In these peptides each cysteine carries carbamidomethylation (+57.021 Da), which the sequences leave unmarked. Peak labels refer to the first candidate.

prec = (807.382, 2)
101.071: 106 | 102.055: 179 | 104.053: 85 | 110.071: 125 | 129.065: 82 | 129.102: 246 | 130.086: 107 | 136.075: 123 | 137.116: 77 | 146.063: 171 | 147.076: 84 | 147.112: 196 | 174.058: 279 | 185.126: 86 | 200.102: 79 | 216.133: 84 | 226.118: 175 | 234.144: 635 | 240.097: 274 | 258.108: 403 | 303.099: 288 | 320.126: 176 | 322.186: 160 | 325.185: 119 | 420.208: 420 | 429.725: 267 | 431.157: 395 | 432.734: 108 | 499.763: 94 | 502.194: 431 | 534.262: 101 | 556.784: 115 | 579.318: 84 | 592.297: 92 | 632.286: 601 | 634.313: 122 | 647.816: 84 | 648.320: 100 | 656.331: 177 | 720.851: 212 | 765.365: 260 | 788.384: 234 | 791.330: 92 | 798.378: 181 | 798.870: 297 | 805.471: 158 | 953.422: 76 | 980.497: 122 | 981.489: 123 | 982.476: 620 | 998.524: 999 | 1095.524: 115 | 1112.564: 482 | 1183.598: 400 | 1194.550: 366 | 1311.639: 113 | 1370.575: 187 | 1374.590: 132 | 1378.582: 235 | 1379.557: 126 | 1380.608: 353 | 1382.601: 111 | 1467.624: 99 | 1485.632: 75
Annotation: {"y1+ +K": 147.112, "y2+ +S": 234.144, "y4+ +GE": 420.208, "y6+ +PD": 632.286, "y7+ +R": 788.384, "y9+ +PL": 998.524, "y9++": 499.763, "y10+ +N": 1112.564, "y10++": 556.784, "y11+ +A": 1183.598, "y11++": 592.297, "y12+ +Q": 1311.639, "y12++": 656.331, "y13++ +E": 720.851, "b1+ +[Acetyl]-M": 174.058, "b2+ +E": 303.099, "b3+ +Q": 431.157, "b4+ +A": 502.194, "b8+": 982.476, "b10+ +PD": 1194.550, "b12+ +GE": 1380.608, "b13+ +S": 1467.624, "y1-H2O+": 129.102, "y1-NH3+": 130.086, "y2-H2O+": 216.133, "y9-H2O+": 980.497, "y9-NH3+": 981.489, "y10-NH3+": 1095.524, "y12-NH3++": 647.816, "a1+": 146.063, "prec-H2O++": 798.378, "prec-NH3++": 798.870, "int. QA": 200.102, "int. EQ-H2O": 240.097, "int. EQ": 258.108, "int. NPL": 325.185, "int. PLRPD": 579.318, "imm. Q": 101.071, "imm. E": 102.055, "imm. M": 104.053, "y12-NH3++ M+1": 648.320}
Proposed sequence: [Acetyl]-MEQANPLRPDGESK
Assignment confidence: 99%
Monoisotopic mass: 1612.7515 Da; From protein: Centromere protein O (CENPO, Q9BU64); Residues: 1-14; Species: Homo sapiens; Measured neutral mass: 1612.749 Da; Order not fixed by the main ion series: P6-L7, P9-D10, G11-E12

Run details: This sample is of Homo sapiens origin. Sample details: extract: whole proteome; method: triplex SILAC (light/medium/heavy), basic reversed-phase fractionation, Q Exactive; silac mix: light lenalidomide 1 uM, medium lenalidomide 10 uM, heavy DMSO; fraction: 16. Enzyme used for proteolysis: trypsin. Fragmented using HCD.